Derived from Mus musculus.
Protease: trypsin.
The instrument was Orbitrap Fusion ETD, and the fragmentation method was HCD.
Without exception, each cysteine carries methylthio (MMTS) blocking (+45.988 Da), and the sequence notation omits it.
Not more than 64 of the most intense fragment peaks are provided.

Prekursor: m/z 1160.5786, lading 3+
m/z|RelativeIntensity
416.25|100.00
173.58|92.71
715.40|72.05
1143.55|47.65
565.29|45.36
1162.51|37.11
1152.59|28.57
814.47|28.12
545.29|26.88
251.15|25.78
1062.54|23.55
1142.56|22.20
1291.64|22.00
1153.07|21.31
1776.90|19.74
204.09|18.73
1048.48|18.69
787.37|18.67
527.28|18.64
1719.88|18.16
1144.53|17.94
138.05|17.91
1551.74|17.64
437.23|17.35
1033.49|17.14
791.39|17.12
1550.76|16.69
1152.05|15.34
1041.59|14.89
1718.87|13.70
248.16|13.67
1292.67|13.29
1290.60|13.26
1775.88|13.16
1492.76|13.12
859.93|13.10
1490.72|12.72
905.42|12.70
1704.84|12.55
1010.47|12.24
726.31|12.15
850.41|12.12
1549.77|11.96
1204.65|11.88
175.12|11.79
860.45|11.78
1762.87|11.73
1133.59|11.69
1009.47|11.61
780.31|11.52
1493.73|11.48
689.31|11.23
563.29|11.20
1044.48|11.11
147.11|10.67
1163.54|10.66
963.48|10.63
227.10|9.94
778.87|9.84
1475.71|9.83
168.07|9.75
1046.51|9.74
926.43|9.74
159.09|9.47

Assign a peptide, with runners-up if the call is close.
LHWQPEGGQEQSLTLGPESNSYNLVGLEPATK [confident]

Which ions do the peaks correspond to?
- y1, 147.11
- immonium W, 159.09
- internal-PE, 227.10
- y2, 248.16
- b2, 251.15
- y4, 416.25
- b3, 437.23
- y5-H2O, 527.28
- y5, 545.29
- b4, 565.29
- b12++, 689.31
- y7, 715.40
- b14-H2O++, 787.37
- b6, 791.39
- y8, 814.47
- y16++, 859.93
- b8, 905.42
- b9, 1033.49
- y10, 1041.59
- b10-H2O, 1144.53
- y11, 1204.65
- b11, 1290.60
- b13, 1490.72
- y14, 1492.76
- b15, 1704.84
- y16, 1718.87
- y16 13C, 1719.88
- y17, 1775.88
- y17 13C, 1776.90

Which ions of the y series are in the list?
y1, y2, y4, y5, y7, y8, y10, y11, y14, y16 and y17.